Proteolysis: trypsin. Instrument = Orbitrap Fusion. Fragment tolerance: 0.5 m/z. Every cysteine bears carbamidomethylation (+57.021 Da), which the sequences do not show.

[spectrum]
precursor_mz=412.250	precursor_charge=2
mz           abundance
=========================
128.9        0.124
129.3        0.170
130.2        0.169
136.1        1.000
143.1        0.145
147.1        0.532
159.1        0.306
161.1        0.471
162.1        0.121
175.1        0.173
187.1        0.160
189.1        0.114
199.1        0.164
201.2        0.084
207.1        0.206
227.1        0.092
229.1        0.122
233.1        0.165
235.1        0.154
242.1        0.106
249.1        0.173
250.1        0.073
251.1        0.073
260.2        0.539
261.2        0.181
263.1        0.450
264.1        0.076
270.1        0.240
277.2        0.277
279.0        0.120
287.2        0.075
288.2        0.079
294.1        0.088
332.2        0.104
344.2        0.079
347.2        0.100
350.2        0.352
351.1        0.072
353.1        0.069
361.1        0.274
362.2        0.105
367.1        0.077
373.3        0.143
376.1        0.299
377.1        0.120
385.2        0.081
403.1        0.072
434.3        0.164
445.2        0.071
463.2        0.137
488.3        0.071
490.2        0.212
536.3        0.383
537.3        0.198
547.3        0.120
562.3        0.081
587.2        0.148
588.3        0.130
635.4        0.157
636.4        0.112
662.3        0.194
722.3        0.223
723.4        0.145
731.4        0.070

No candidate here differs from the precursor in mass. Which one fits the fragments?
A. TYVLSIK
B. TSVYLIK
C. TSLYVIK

Final answer: B, TSVYLIK.

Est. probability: 99%
Assigned peaks: {"y1": 147.1, "y3": 373.3, "y4": 536.3, "y5": 635.4, "y6": 722.3, "b2": 189.1, "b3": 288.2, "y2-H2O": 242.1, "b3-H2O": 270.1, "a2": 161.1, "y2 or a3": 260.2, "immonium Y": 136.1}